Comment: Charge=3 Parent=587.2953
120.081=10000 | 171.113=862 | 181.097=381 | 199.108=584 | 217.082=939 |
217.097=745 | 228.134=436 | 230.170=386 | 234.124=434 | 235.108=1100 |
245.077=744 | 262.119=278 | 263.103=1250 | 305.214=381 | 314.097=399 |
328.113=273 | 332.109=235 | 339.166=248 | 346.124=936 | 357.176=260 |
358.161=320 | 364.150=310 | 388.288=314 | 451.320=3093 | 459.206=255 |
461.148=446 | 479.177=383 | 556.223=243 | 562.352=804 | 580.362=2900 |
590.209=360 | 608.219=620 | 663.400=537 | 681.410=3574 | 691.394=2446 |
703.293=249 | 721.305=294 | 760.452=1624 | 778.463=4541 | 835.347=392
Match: FDTDELNFPTEK(+304.21) (near certain)
Modified residues: a TMTpro tag on K12 | Elemental formula: C73[13C]7H119N15[15N]2O27 | Theoretical neutral mass: 1758.8637 Da | Explained intensity: 91% | Bonds covered: 10 of 11 | Protein's organism: Rattus norvegicus | Measured neutral mass: 1758.864 Da
Labelled peaks:
120.081=10000 [imm F] | 171.113=862 [int. PT-CO] | 181.097=381 [int. PT-H2O] | 199.108=584 [int. PT] | 217.082=939 [int. DT] |
217.097=745 [?] | 228.134=436 [int. LN] | 230.170=386 [?] | 234.124=434 [int. NF-CO] | 235.108=1100 [a2] |
245.077=744 [int. DE] | 262.119=278 [int. NF] | 263.103=1250 [b2] | 305.214=381 [intact tag] | 314.097=399 [int. DTD-H2O] |
328.113=273 [int. TDE-H2O] | 332.109=235 [int. DTD] | 339.166=248 [int. ELN-H2O] | 346.124=936 [int. TDE] | 357.176=260 [int. ELN] |
358.161=320 [int. DEL] | 364.150=310 [b3] | 388.288=314 [?] | 451.320=3093 [y1] | 459.206=255 [int. TDEL] |
461.148=446 [int. DTDE] | 479.177=383 [b4] | 556.223=243 [?] | 562.352=804 [y2-H2O] | 580.362=2900 [y2] |
590.209=360 [b5-H2O] | 608.219=620 [b5] | 663.400=537 [y3-H2O] | 681.410=3574 [y3] | 691.394=2446 [?] |
703.293=249 [b6-H2O] | 721.305=294 [b6] | 760.452=1624 [y4-H2O] | 778.463=4541 [y4] | 835.347=392 [b7]

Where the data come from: Sample source (organism): Rattus norvegicus. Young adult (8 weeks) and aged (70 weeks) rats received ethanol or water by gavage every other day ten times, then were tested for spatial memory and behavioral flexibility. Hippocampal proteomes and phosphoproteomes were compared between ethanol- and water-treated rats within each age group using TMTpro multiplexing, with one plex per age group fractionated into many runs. Sample conditions: material: hippocampus; time: young adult (8 weeks old at start); tmt mix: ethanol gavage and water gavage rats; fraction: 12. Digestion: trypsin. Instrument = Q Exactive HF.